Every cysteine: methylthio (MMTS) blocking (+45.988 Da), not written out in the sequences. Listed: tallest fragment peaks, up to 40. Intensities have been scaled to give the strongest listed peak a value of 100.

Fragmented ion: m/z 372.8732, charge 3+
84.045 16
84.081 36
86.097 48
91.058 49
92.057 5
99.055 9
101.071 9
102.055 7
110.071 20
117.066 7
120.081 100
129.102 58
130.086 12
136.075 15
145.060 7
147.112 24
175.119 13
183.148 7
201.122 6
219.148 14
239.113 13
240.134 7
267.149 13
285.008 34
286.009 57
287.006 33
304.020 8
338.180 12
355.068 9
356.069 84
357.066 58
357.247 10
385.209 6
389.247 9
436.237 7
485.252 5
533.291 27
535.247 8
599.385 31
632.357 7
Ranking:
#1 FVTHVPSTTK | almost certain, 99%
Modifications: none
Precursor error: +0.2 ppm
Cleavages seen: 5 of 9
From protein: Sulfite reductase [NADPH] flavoprotein component (MET10, P39692)
Position in protein: 291-300
Organism: Saccharomyces cerevisiae
Measured neutral mass: 1115.598 Da
What each peak is:
| m/z | ion |
|---|---|
| 147.112 | y1 |
| 436.237 | y4 |
| 533.291 | y5 |
| 267.149 | y5^2+ |
| 632.357 | y6 |
| 385.209 | y7^2+ |
| 485.252 | b4 |
| 129.102 | y1-H2O |
| 130.086 | y1-NH3 |
| 219.148 | a2 |
| 338.180 | int(VTH) |
| 84.081 | K-NH3 immonium |
| 110.071 | H immonium |
| 120.081 | F immonium |

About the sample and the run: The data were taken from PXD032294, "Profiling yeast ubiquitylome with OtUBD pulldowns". Species of origin: Saccharomyces cerevisiae. Sample conditions: material: whole cell lysate, affinity pulldown eluate; medium: YPD; time: mid-exponential phase. Digestion of the proteins employed trypsin. The instrument used was Q Exactive.